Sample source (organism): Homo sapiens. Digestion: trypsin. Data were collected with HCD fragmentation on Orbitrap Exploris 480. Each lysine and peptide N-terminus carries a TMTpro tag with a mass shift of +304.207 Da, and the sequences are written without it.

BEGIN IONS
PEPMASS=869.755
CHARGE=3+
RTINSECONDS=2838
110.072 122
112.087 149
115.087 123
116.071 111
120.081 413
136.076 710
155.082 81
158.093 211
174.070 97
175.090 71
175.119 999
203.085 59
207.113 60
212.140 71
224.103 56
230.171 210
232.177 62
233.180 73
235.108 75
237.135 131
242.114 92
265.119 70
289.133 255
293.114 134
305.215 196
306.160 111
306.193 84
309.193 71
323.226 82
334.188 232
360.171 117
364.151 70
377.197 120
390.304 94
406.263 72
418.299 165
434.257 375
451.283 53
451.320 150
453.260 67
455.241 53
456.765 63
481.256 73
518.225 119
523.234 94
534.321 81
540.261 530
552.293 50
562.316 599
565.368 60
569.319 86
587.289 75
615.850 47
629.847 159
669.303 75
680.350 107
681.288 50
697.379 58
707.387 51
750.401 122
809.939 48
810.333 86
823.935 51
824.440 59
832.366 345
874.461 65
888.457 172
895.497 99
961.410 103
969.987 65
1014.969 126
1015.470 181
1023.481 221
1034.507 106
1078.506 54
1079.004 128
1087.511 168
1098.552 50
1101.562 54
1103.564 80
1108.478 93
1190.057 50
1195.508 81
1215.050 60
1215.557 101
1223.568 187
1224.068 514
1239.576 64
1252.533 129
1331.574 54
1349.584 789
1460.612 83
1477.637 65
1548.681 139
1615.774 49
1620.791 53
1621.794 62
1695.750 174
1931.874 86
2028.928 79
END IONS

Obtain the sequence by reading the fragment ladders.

The precursor at m/z 869.755, charge 3+, has a neutral mass of 2606.243 Da.

Beginning at water plus a proton (19.018), read the y ions from the C-terminus:
y1 175.119: +156.101 = R
y2 306.160: +131.041 = M
y3 377.197: +71.037 = A
y4 540.261: +163.064 = Y
y5 669.303: +129.042 = E
y6 832.366: +163.063 = Y
y7 961.410: +129.044 = E
y8 1108.478: +147.068 = F
y9 1195.508: +87.030 = S
y10 1252.533: +57.025 = G
y11 1349.584: +97.051 = P
y12 1477.637: +128.053 = Q
y13 1548.681: +71.044 = A
y14 1695.750: +147.069 = F
Step from the final y ion to the whole peptide (MH+): 911.50 = residues not identified by this step

b ladder, read from the N-terminal end, beginning with a proton (1.007):
b1 434.257: +433.250 = E with the terminal +304.21
b2 562.316: +128.059 = Q

Across the two ladders, b 562.316 to the complement of y 1695.750: 350.19 = residues not identified by this step

Combined: EQ[350.19 Da]FAQPGSFEYEYAMR. These steps give only the mass of each gap.

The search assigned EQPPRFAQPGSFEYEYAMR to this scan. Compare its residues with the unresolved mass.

350.19 = PPR (calculated 350.207)
Peptide mass: 2606.255 Da (calculated).

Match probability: 99%
Marked peaks: [(112.09, "immonium R-NH3"), (120.08, "immonium F"), (136.08, "immonium Y"), (155.08, "internal PG"), (158.09, "y1-NH3"), (175.09, "internal AM-CO"), (175.12, "y1"), (203.09, "internal AM"), (207.11, "internal SF-CO"), (224.10, "internal PGS-H2O"), (235.11, "internal SF"), (242.11, "internal PGS"), (265.12, "internal EY-CO"), (289.13, "y2-NH3"), (293.11, "internal EY"), (305.22, "cleaved tag"), (306.16, "y2"), (360.17, "y3-NH3"), (364.15, "internal SFE"), (377.20, "y3"), (406.26, "a1"), (434.26, "b1"), (456.77, "b5++"), (518.23, "internal PGSFE"), (523.23, "y4-NH3"), (534.32, "a2"), (540.26, "y4"), (562.32, "b2"), (569.32, "internal PPRFA"), (629.85, "b8++"), (669.30, "y5"), (681.29, "internal PGSFEY"), (697.38, "internal PPRFAQ"), (750.40, "b11++"), (823.94, "b12++"), (824.44, "b12++ isotope"), (832.37, "y6"), (888.46, "b13++"), (895.50, "b5-NH3"), (961.41, "y7"), (969.99, "b14++"), (1014.97, "y17-NH3++"), (1015.47, "y17-NH3++ isotope"), (1023.48, "y17++"), (1034.51, "b15++"), (1078.51, "y18-H2O++"), (1079.00, "y18-NH3++"), (1087.51, "y18++"), (1108.48, "y8"), (1195.51, "y9"), (1252.53, "y10"), (1331.57, "y11-H2O"), (1349.58, "y11"), (1460.61, "y12-NH3"), (1477.64, "y12"), (1548.68, "y13"), (1695.75, "y14"), (1931.87, "y16-NH3"), (2028.93, "y17-NH3")]